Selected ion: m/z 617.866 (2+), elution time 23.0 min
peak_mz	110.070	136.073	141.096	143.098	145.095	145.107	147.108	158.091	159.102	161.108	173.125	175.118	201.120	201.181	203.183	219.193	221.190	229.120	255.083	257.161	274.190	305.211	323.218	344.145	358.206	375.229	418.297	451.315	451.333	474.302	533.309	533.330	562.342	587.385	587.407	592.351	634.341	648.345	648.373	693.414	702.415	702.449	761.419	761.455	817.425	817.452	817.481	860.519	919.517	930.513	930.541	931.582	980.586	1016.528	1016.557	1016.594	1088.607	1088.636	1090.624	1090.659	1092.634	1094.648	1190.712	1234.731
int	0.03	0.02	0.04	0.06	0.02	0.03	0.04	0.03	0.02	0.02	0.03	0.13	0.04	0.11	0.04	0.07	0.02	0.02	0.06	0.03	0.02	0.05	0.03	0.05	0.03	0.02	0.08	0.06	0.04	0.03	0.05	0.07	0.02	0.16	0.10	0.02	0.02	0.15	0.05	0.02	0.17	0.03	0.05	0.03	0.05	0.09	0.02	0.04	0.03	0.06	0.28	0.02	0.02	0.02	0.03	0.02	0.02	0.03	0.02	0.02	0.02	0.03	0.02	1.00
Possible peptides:
* (+304.21)-IDDIVTVR - almost certain
Explained intensity: 53%
Bonds covered: 7 of 7
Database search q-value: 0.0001
Observed mass: 1233.717 Da
Ion assignments:
y1: 175.118
y2: 274.190
y3: 375.229
y4: 474.302
y5: 587.385
y6: 702.415
y7: 817.452
b1: 418.297
b2: 533.330
b3: 648.345
b5: 860.519
y1-NH3: 158.091
y2-NH3: 257.161
y3-NH3: 358.206
precursor: 1234.731
internal DDI: 344.145
whole tag: 305.211

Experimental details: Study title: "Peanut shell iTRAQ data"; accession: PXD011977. Sample source (organism): Arachis hypogaea. Sample details: run type: fraction series; material: shell; extract: high-pH reversed-phase peptide fraction; itraq channels: mixed treatment conditions. Peptides were generated by digestion with trypsin. Source instrument: TripleTOF 5600.